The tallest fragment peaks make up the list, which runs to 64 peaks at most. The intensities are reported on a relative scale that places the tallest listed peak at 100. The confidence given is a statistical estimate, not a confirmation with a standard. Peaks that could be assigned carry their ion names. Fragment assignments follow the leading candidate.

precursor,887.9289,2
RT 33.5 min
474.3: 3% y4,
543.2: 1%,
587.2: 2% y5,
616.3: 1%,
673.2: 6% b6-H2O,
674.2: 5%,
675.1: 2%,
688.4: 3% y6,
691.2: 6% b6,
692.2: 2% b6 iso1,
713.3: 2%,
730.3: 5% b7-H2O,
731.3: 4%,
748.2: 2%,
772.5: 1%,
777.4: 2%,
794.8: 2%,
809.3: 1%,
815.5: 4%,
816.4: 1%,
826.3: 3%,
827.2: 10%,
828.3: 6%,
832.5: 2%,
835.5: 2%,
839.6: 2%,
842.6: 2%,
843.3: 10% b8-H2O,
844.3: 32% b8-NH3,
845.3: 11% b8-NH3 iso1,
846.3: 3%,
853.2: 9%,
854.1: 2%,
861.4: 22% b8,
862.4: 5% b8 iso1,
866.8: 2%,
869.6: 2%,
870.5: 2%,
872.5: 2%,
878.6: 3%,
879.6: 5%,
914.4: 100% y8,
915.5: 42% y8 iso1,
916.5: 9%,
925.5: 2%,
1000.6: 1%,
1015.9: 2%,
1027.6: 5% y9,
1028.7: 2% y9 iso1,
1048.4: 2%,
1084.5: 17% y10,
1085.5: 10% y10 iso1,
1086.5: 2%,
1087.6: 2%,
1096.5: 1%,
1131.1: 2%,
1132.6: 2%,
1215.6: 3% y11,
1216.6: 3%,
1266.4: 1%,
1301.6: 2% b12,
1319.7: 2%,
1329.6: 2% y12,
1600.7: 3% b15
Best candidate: EMNANMGIPETIDALR, confident
Modified residues: none | Formula: C73H123N21O26S2 | Calculated mass: 1773.8390 Da | Precursor mass error: +2.4 ppm | Explained intensity: 71% | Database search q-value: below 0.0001 | Neutral mass: 1773.843 Da

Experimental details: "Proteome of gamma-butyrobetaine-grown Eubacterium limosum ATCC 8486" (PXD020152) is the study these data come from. The sample is from Eubacterium limosum. Recorded for this sample: strain: ATCC 8486; genome: CP019962.1; material: cells; treatment: gamma-butyrobetaine as growth substrate; dose: 50 mM; medium: defined anaerobic low salt medium. Enzymatic digestion was performed using trypsin. Instrument = Orbitrap Fusion. Fragments were measured at unit resolution, so match them within 0.5 m/z.